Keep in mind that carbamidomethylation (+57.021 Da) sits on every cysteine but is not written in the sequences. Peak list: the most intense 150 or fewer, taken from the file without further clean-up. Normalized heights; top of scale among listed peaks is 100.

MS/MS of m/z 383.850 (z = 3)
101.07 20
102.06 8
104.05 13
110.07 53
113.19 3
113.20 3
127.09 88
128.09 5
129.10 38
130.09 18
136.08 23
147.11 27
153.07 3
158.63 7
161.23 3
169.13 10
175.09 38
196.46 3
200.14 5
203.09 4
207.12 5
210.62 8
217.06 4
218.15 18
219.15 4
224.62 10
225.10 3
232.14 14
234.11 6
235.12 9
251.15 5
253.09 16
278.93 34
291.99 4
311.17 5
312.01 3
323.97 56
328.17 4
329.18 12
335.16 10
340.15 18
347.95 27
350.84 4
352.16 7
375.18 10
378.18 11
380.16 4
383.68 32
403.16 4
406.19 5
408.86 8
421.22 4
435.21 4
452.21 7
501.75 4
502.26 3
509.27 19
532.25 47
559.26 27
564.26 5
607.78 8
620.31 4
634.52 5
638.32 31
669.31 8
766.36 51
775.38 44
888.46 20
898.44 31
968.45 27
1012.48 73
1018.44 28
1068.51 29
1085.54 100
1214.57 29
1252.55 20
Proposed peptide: M[Oxidation]NLHEYQAK
Reliability: almost certain
Lower-ranked matches: n/a
Mods: oxidation on M1 | Share of listed intensity explained: 27% | Bond coverage: 6 of 8 | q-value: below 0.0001 | Source protein: Succinate--CoA ligase [ADP-forming] subunit beta (sucC, P0A838) | Residues: 1-9 | Protein's organism: Escherichia coli | Precursor neutral mass: 1148.528 Da | Residues the ladder does not order: M1-N2, Y6-Q7
Peak annotations: 101.07 -> imm Q, 102.06 -> imm E, 104.05 -> imm M, 110.07 -> imm H, 129.10 -> y1-H2O, 130.09 -> y1-NH3, 136.08 -> imm Y, 147.11 -> y1, 200.14 -> y2-H2O, 218.15 -> y2, 219.15 -> y2 iso1, 311.17 -> b3-CH4SO, 329.18 -> y3-NH3, 378.18 -> prec-NH3^3+, 509.27 -> y4, 620.31 -> y5-H2O, 638.32 -> y5, 775.38 -> y6, 888.46 -> y7

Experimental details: The sample was obtained from Escherichia coli. Experimental condition: strain: chi1488 (minicell-producing); material: minicells (cell poles); extract: anti-GFP pull-down of MS2-GFP-bound RNA, on-bead tryptic digest. The sample was digested using trypsin. MS used: Q Exactive Plus. These are deconvoluted peaks, so an ion of higher charge, the precursor included, can appear at its 1+ m/z.